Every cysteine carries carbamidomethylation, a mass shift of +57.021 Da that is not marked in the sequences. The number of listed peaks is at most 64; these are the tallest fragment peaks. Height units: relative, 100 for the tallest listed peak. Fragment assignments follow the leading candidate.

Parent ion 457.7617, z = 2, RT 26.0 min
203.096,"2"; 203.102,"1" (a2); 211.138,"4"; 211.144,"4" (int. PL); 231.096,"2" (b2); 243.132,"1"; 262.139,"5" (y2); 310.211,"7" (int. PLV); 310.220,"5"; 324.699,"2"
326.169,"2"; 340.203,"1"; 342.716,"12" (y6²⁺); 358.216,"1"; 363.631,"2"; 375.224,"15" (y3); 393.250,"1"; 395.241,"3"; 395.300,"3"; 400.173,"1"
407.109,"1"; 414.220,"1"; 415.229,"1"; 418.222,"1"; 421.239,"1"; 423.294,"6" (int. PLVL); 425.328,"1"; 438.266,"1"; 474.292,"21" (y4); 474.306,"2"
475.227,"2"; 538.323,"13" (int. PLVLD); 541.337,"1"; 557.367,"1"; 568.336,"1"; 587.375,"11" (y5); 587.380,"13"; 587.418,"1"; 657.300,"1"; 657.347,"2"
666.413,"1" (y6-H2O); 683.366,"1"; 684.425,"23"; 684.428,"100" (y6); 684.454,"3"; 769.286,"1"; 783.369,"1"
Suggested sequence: TEPLVLDK
Probability: 99%
Other contenders: none
Formula: C41H71N9O14 | Theoretical neutral mass: 913.5120 Da | Precursor error: -3.5 ppm | Taxon: Caulobacter vibrioides

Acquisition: The sample originates from Caulobacter vibrioides NA1000. Conditions of this sample: strain: NA1000; medium: PYE. The enzyme used for digestion was trypsin. The mass spectrometer used for acquisition was timsTOF Pro.